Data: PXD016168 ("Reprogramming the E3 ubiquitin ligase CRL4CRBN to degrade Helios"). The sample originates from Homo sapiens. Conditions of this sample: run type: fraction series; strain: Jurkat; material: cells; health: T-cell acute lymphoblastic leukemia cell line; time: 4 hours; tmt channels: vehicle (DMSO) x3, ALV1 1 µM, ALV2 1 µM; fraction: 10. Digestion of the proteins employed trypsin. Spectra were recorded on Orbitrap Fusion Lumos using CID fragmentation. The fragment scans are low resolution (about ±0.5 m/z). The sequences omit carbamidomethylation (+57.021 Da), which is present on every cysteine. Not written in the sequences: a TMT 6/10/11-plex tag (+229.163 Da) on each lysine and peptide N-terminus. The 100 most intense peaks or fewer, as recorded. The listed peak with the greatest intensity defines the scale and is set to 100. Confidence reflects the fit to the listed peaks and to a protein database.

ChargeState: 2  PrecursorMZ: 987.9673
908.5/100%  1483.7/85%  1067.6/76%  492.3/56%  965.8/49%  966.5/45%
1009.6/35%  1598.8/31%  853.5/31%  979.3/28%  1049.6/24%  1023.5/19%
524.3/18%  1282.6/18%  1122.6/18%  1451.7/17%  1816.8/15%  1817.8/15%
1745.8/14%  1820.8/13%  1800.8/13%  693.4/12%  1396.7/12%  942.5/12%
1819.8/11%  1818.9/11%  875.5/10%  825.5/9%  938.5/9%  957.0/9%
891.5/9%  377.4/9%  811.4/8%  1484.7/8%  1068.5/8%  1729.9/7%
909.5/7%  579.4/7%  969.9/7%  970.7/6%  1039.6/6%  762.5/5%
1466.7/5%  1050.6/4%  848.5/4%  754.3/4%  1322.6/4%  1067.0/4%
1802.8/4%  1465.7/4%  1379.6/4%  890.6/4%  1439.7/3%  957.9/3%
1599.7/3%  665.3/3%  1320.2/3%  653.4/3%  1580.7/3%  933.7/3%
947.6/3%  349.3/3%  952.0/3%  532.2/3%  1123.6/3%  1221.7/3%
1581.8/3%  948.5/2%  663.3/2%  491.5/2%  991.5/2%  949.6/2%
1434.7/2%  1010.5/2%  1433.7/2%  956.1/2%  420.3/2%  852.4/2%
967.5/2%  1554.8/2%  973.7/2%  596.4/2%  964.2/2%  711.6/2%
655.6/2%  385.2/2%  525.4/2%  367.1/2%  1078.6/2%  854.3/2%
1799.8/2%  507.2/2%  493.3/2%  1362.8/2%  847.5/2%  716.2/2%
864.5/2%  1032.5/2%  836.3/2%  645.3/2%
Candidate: FDSNCITPGTEFMAR
How sure: almost certain, 99%
Next best: nothing close
Precursor error: +1.1 ppm
Share of listed intensity explained: 73%
Bonds covered: 13 of 14
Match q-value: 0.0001
Source protein: 5'-3' exoribonuclease 1 (XRN1, Q8IZH2)
Location: 128-142
Species: Homo sapiens
Precursor neutral mass: 1973.920 Da
Residues whose order the peaks leave open: F12-M13
Ion assignments: 524.3 -> y4 | 653.4 -> y5 | 754.3 -> y6 | 811.4 -> y7 | 908.5 -> y8 | 1009.6 -> y9 | 1122.6 -> y10 | 1282.6 -> y11 | 1396.7 -> y12 | 1483.7 -> y13 | 1598.8 -> y14 | 492.3 -> b2 | 579.4 -> b3 | 693.4 -> b4 | 853.5 -> b5 | 966.5 -> b6 | 1067.6 -> b7 | 1221.7 -> b9 | 1322.6 -> b10 | 1451.7 -> b11 | 1729.9 -> b13 | 1800.8 -> b14 | 890.6 -> y8-H2O | 891.5 -> y8-NH3 | 991.5 -> y9-H2O | 1379.6 -> y12-NH3 | 1465.7 -> y13-H2O | 1466.7 -> y13-NH3 | 1049.6 -> b7-H2O | 1433.7 -> b11-H2O | 1434.7 -> b11-NH3 | 349.3 -> a1 | 665.3 -> a4 | 825.5 -> a5 | 938.5 -> a6 | 1039.6 -> a7 | 377.4 -> b1 or y3 | 979.3 -> precursor-H2O++ | 493.3 -> b2 13C | 525.4 -> y4 13C | 854.3 -> b5 13C | 909.5 -> y8 13C | 967.5 -> b6 13C | 1010.5 -> y9 13C | 1068.5 -> b7 13C | 1123.6 -> y10 13C | 1484.7 -> y13 13C | 1599.7 -> y14 13C